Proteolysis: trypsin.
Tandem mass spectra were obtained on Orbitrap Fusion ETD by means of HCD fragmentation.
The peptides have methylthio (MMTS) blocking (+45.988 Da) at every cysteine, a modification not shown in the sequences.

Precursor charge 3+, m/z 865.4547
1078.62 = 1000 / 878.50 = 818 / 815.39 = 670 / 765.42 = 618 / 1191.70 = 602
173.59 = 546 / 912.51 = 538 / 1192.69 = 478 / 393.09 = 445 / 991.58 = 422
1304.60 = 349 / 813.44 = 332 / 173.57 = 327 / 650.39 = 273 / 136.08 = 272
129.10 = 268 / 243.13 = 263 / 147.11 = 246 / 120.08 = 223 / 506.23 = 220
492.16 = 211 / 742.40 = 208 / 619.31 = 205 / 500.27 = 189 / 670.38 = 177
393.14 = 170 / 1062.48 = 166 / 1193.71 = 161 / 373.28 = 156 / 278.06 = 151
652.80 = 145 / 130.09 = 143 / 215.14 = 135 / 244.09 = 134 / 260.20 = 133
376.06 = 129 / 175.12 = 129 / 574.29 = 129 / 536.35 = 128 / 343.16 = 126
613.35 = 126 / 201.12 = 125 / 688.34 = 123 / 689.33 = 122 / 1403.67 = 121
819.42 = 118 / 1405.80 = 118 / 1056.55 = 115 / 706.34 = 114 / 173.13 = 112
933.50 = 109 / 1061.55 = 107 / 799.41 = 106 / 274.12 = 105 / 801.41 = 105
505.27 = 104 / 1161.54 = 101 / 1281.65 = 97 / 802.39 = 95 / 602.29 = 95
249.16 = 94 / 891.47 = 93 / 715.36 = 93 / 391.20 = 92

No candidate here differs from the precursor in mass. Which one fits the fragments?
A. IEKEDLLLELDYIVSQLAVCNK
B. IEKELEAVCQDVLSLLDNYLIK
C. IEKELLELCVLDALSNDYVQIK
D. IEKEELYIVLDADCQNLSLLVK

Choose B, IEKELEAVCQDVLSLLDNYLIK. Matches (b and y ions) = 3 for A, 22 for B, 7 for C and 4 for D.

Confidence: 0.99
Labelled peaks:
m/z 147.11: y1+
m/z 260.20: y2+
m/z 373.28: y3+
m/z 536.35: y4+
m/z 650.39: y5+
m/z 765.42: y6+
m/z 878.50: y7+
m/z 991.58: y8+
m/z 1078.62: y9+
m/z 1191.70: y10+
m/z 1405.80: y12+
m/z 891.47: y15++
m/z 243.13: b2+
m/z 500.27: b4+
m/z 613.35: b5+
m/z 742.40: b6+
m/z 813.44: b7+
m/z 912.51: b8+
m/z 1304.60: b11+
m/z 652.80: b11++
m/z 1403.67: b12+
m/z 802.39: b14++
m/z 129.10: y1-H2O+
m/z 130.09: y1-NH3+
m/z 215.14: a2+
m/z 173.13: internal LS-CO
m/z 201.12: internal LS
m/z 244.09: internal QD
m/z 278.06: internal CQ
m/z 343.16: internal QDV
m/z 391.20: internal NYL
m/z 393.09: internal CQD
m/z 393.14: internal DNY
m/z 492.16: internal VCQD
m/z 506.23: internal LDNY
m/z 136.08: imm(Y)